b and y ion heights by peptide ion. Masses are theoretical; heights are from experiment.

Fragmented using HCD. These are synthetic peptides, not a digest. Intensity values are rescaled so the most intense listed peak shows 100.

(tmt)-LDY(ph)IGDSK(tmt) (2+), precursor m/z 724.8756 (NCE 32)
343.254 / 24 (b1)
376.276 / 15 (y1)
458.281 / 51 (b2)
463.308 / 100 (y2)
578.335 / 5 (y3)
635.356 / 22 (y4)
701.311 / 15 (b3)
748.440 / 10 (y5)
814.395 / 11 (b4)
871.416 / 4 (b5)
986.443 / 54 (b6)
991.470 / 18 (y6)
1073.475 / 3 (b7)
1106.497 / 14 (y7)

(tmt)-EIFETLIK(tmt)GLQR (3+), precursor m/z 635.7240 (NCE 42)
175.119 / 65 (y1)
303.178 / 11 (y2)
359.213 / 100 (b1)
472.297 / 61 (b2)
473.283 / 39 (y4)
579.382 / 22 (y8²⁺)
619.365 / 43 (b3)
643.903 / 15 (y9²⁺)
716.944 / 35 (b8²⁺)
717.438 / 44 (y10²⁺)
745.455 / 46 (b9²⁺)
748.408 / 80 (b4)
773.980 / 30 (y11²⁺)
801.997 / 9 (b10²⁺)
830.541 / 22 (y5)
849.456 / 69 (b5)
866.026 / 30 (b11²⁺)
943.625 / 22 (y6)
962.540 / 48 (b6)
1075.624 / 22 (b7)
1157.757 / 28 (y8)
1286.799 / 24 (y9)
1433.868 / 22 (y10)

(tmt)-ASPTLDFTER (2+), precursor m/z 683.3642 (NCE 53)
175.119 / 100 (y1)
301.207 / 71 (b1)
304.162 / 12 (y2)
388.239 / 68 (b2)
405.209 / 6 (y3)
441.222 / 1 (y7²⁺)
485.292 / 3 (b3)
552.278 / 28 (y4)
586.340 / 30 (b4)
667.305 / 2 (y5)
699.424 / 3 (b5)
780.389 / 1 (y6)
814.451 / 13 (b6)

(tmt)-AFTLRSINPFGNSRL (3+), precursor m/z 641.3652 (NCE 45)
132.102 / 9 (y1)
288.203 / 10 (y2)
301.207 / 69 (b1)
375.235 / 10 (y3)
395.714 / 4 (y7²⁺)
409.758 / 28 (b5²⁺)
448.276 / 61 (b2)
453.274 / 12 (b6²⁺)
489.278 / 8 (y4)
509.816 / 17 (b7²⁺)
546.299 / 33 (y5)
549.323 / 100 (b3)
566.837 / 79 (b8²⁺)
615.364 / 9 (b9²⁺)
630.844 / 5 (y11²⁺)
662.407 / 36 (b4)
687.386 / 4 (y12²⁺)
688.898 / 8 (b10²⁺)
693.368 / 21 (y6)
717.409 / 10 (b11²⁺)
790.421 / 54 (y7)
817.946 / 8 (b13²⁺)
904.464 / 25 (y8)
1017.548 / 8 (y9)
1104.580 / 11 (y10)

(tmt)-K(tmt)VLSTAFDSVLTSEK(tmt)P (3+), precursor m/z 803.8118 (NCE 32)
116.071 / 5 (y1)
343.752 / 4 (b2²⁺)
400.294 / 10 (b3²⁺)
443.810 / 6 (b4²⁺)
473.328 / 25 (y2)
494.334 / 15 (b5²⁺)
529.852 / 30 (b6²⁺)
587.428 / 4 (b1)
602.371 / 14 (y3)
603.387 / 20 (b7²⁺)
660.900 / 83 (b8²⁺)
689.403 / 37 (y4)
704.416 / 100 (b9²⁺)
753.950 / 75 (b10²⁺)
790.451 / 63 (y5)
810.492 / 42 (b11²⁺)
861.016 / 14 (b12²⁺)
903.535 / 50 (y6)
904.532 / 17 (b13²⁺)
969.053 / 7 (b14²⁺)
1002.603 / 6 (y7)
1058.697 / 4 (b6)
1089.635 / 11 (y8)
1204.662 / 8 (y9)
1320.793 / 7 (b8)
1351.731 / 5 (y10)
1407.825 / 5 (b9)
1506.893 / 3 (b10)

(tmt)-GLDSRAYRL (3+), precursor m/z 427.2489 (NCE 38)
132.102 / 6 (y1)
287.192 / 16 (b1)
288.203 / 3 (y2)
339.706 / 1 (y5²⁺)
379.722 / 6 (b5²⁺)
383.222 / 84 (y6²⁺)
400.276 / 23 (b2)
415.240 / 2 (b6²⁺)
440.735 / 2 (y7²⁺)
451.266 / 9 (y3)
496.772 / 5 (b7²⁺)
497.277 / 4 (y8²⁺)
515.303 / 100 (b3)
522.303 / 24 (y4)
602.335 / 3 (b4)

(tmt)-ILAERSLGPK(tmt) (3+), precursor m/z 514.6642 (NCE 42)
237.168 / 22 (y2²⁺)
265.679 / 5 (y3²⁺)
343.254 / 56 (b1)
376.276 / 63 (y1)
406.763 / 27 (b5²⁺)
443.787 / 22 (y6²⁺)
450.279 / 7 (b6²⁺)
456.338 / 47 (b2)
473.328 / 71 (y2)
506.821 / 3 (b7²⁺)
508.309 / 3 (y7²⁺)
527.375 / 56 (b3)
530.350 / 100 (y3)
535.332 / 11 (b8²⁺)
543.827 / 10 (y8²⁺)
583.858 / 4 (b9²⁺)
600.369 / 35 (y9²⁺)
643.434 / 21 (y4)
656.418 / 37 (b4)
730.466 / 33 (y5)
812.519 / 3 (b5)
1199.731 / 3 (y9)

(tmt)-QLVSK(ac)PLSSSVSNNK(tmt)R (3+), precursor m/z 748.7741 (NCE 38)
175.119 / 29 (y1)
266.692 / 6 (y2²⁺)
323.714 / 4 (y3²⁺)
358.229 / 100 (b1)
380.735 / 4 (y4²⁺)
414.263 / 4 (b5²⁺)
424.251 / 7 (y5²⁺)
462.789 / 6 (b6²⁺)
471.313 / 74 (b2)
473.785 / 7 (y6²⁺)
517.301 / 5 (y7²⁺)
519.331 / 6 (b7²⁺)
532.377 / 5 (y2)
560.817 / 10 (y8²⁺)
562.847 / 4 (b8²⁺)
570.381 / 70 (b3)
604.333 / 14 (y9²⁺)
646.420 / 4 (y3)
657.413 / 39 (b4)
660.875 / 4 (y10²⁺)
709.402 / 91 (y11²⁺)
760.463 / 7 (y4)
794.454 / 19 (y12²⁺)
827.519 / 69 (b5)
837.970 / 38 (y13²⁺)
847.495 / 19 (y5)
887.505 / 30 (y14²⁺)
944.047 / 28 (y15²⁺)
946.563 / 10 (y6)
1033.595 / 14 (y7)
1035.602 / 19 (b15²⁺)
1120.627 / 15 (y8)
1207.659 / 25 (y9)
1320.743 / 9 (y10)
1417.796 / 42 (y11)
1674.934 / 6 (y13)